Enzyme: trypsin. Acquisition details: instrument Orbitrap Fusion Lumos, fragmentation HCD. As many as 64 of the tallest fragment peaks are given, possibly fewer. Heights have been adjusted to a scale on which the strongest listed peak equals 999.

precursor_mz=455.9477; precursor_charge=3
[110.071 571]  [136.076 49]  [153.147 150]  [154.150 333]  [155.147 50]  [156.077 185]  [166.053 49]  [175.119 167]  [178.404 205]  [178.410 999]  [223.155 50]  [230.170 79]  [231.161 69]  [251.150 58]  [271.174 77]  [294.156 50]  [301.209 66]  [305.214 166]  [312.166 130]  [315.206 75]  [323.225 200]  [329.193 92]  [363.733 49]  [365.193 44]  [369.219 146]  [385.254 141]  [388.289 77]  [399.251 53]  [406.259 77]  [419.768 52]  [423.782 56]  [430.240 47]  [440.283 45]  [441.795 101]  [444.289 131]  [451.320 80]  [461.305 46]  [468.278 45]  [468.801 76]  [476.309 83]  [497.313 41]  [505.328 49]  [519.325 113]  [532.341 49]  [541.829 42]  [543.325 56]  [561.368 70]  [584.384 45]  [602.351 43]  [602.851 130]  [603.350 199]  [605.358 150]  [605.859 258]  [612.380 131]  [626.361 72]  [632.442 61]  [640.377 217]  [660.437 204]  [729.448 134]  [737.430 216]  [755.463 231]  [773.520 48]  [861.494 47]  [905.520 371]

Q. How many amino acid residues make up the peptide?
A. 10 residues.

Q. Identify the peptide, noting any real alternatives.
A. [TMTpro]-RPAPPLTPGR
Confidence: 99%
Not ruled out: n/a

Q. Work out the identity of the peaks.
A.
ion	m/z
y1+	175.119
b1++	231.161
b2-NH3++	271.174
whole tag	305.214
y3-NH3+	312.166
b3++	315.206
y3+	329.193
b4++	363.733
y7++	369.219
y4+	430.240
b6++	468.801
b7++	519.325
y5+	543.325
b3-NH3+	612.380
y6+	640.377
y7+	737.430
y9+	905.520

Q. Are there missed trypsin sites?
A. Zero.